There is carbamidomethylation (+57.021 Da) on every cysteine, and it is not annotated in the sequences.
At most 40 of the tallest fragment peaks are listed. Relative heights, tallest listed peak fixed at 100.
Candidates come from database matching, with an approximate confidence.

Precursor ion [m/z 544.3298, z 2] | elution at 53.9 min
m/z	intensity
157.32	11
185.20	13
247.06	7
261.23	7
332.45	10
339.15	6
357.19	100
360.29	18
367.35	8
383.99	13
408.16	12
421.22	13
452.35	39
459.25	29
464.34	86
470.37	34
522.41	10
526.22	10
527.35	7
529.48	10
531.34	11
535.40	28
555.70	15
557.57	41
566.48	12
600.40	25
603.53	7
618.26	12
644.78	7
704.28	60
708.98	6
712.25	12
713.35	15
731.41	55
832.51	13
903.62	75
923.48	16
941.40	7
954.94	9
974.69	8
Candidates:
1. LAAQFSIPIK (confidence 0.99)
Chemical formula: C52H86N12O13; Error: +1.2 ppm; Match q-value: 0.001; Precursor neutral mass: 1086.645 Da
Peaks accounted for:
- a2, 157.32
- b2, 185.20
- y3-H2O, 339.15
- y3, 357.19
- b4-NH3, 367.35
- b4, 383.99
- y4-H2O or y8++, 452.35
- y4, 470.37
- b5, 531.34
- prec-H2O++, 535.40
- y5, 557.57
- b6-H2O, 600.40
- b6, 618.26
- y6, 704.28
- b7-H2O, 713.35
- b7, 731.41
- y7, 832.51
- y8, 903.62
- b9-H2O, 923.48
- b9, 941.40
- y9, 974.69

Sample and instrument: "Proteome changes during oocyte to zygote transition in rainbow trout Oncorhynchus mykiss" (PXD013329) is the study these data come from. Biological source: Oncorhynchus mykiss. Conditions of this sample: material: egg; extract: 1% SDS lysate, in-gel trypsin digest. Enzyme used for proteolysis: trypsin. Which instrument and fragmentation? LTQ Orbitrap Elite and CID. The fragment scans are low resolution (about ±0.5 m/z).